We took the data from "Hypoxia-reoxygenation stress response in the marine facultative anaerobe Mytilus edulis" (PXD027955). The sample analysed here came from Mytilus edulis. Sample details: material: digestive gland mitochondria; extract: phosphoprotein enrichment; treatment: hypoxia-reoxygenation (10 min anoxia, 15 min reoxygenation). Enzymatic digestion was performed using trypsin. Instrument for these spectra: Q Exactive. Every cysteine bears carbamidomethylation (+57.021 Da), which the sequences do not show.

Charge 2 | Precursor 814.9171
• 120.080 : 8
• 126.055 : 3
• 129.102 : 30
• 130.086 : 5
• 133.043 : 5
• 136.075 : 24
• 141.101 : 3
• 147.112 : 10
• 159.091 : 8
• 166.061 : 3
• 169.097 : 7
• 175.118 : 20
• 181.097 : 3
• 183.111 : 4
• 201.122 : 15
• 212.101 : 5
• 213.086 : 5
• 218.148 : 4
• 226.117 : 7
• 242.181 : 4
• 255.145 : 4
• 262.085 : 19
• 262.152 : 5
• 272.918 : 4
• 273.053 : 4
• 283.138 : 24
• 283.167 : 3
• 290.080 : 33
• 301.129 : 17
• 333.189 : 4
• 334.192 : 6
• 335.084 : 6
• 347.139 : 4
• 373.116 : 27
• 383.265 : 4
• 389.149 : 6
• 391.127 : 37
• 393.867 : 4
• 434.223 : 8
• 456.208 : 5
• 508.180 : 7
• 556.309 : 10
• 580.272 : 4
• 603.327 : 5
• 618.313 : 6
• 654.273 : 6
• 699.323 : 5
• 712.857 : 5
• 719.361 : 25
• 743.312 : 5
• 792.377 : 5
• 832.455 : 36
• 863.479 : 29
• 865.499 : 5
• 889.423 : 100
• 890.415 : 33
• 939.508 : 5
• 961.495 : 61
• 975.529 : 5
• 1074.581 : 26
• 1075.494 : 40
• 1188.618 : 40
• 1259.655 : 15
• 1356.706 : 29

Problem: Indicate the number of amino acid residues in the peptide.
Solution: Its length is 15 residues.

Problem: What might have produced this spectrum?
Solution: ASNPANIELTQEVSR
Probability correct: 99%

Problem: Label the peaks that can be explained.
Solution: y1 = 175.12, y2 = 262.15, internal-NPA = 283.14, y5 = 618.31, y6 = 719.36, y7 = 832.46, y8 = 961.50, y9 = 1074.58, y10 = 1188.62, y11 = 1259.66, y12 = 1356.71

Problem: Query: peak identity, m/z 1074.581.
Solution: That peak, m/z 1074.581, is y9: the last 9 residues (IELTQEVSR), charge 1+.